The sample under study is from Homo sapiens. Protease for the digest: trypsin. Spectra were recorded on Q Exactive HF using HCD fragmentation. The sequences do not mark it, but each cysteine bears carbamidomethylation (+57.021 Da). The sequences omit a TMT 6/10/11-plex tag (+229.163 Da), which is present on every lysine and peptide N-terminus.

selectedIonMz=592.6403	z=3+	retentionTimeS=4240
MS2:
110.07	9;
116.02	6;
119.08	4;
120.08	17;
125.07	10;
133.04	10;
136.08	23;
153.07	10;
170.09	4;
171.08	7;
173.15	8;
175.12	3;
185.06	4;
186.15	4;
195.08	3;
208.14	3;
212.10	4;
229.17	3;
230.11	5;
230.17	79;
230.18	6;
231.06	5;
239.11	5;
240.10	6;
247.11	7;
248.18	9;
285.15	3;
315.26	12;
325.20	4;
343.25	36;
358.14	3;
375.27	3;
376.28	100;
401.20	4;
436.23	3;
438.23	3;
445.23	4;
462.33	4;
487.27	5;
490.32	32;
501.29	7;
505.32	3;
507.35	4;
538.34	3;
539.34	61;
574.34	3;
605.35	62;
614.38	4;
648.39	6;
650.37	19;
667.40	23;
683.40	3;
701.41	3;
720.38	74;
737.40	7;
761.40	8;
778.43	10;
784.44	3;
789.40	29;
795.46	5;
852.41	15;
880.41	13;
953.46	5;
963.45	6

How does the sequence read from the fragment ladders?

The precursor at m/z 592.6403, charge 3+, has a neutral mass of 1774.899 Da.

y-ion ladder, read starting at the C-terminus, from H2O plus a proton (19.018):
y1 376.28: +357.26 = K(+229.16)
y2 539.34: +163.06 = Y
y3 667.40: +128.06 = Q
y4 795.46: +128.06 = Q
Gap from the last y ion to MH+: 980.45 = a gap (residues unknown)

b series, reading in from the N-terminus, initial value a proton (1.007):
b1 343.25: +342.24 = L/I with the terminal +229.16
b2 490.32: +147.07 = F
b3 605.35: +115.03 = D
b4 720.38: +115.03 = D
b5 880.41: +160.03 = C(+57.02)

From b 880.41, y 795.46 and the neutral mass: 101.04 = T

Peptide: LFDDCTQQYK | calculated mass: 1774.897 Da. Note that the steps do not separate L from I.

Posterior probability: 99%
Peak assignments: {"imm(F)": 120.08, "imm(C(cam))": 133.04, "imm(Y)": 136.08, "int. TQ-H2O": 212.10, "int. TQ": 230.11, "whole tag": 230.17, "int. DD": 231.06, "a1": 315.26, "b1": 343.25, "y1": 376.28, "a2": 462.33, "b2": 490.32, "y2": 539.34, "b3": 605.35, "y3-NH3": 650.37, "y3": 667.40, "b4": 720.38, "y4-NH3": 778.43, "y4": 795.46, "a5": 852.41, "b5": 880.41, "b6-H2O": 963.45}